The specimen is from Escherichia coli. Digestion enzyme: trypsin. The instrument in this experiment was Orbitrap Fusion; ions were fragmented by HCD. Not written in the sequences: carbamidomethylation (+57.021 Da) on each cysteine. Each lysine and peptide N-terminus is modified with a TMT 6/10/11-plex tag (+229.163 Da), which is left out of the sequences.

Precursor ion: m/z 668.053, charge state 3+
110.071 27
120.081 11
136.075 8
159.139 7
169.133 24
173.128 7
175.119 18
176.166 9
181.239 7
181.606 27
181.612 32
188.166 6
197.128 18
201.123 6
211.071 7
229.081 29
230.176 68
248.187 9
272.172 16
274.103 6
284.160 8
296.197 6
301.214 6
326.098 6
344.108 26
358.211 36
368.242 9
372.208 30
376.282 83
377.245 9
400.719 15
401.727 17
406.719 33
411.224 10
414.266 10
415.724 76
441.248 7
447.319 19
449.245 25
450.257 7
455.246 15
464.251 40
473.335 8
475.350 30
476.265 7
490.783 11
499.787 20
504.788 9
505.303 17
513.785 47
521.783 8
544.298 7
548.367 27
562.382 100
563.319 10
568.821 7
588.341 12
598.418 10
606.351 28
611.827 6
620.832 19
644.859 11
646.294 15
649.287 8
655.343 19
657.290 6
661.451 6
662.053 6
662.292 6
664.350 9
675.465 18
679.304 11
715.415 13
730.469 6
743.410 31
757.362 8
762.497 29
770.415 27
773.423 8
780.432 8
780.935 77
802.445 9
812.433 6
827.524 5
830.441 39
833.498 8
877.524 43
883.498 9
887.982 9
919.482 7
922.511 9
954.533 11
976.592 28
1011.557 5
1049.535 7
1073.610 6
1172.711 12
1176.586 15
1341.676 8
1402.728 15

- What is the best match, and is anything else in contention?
  FQTHSPVVDSISVK
Probability correct: 99%

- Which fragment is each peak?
  imm. H at 110.071 | imm. F at 120.081 | internal PV-CO at 169.133 | internal SI-CO at 173.128 | internal PV at 197.128 | internal SI at 201.123 | internal PVV at 296.197 | b4++ at 372.208 | y1 at 376.282 | b1 at 377.245 | b5-H2O++ at 406.719 | internal PVVD at 411.224 | b5++ at 415.724 | b6-H2O++ at 455.246 | b6++ at 464.251 | y2 at 475.350 | b2 at 505.303 | b7++ at 513.785 | y3 at 562.382 | b8++ at 563.319 | b3-H2O at 588.341 | b3 at 606.351 | b9-H2O++ at 611.827 | b9++ at 620.832 | b10-H2O++ at 655.343 | p-H2O+++ at 662.053 | b10++ at 664.350 | y4 at 675.465 | a4 at 715.415 | b4 at 743.410 | y5 at 762.497 | a5 at 802.445 | b5-H2O at 812.433 | b5 at 830.441 | y6 at 877.524 | y7 at 976.592 | y9 at 1172.711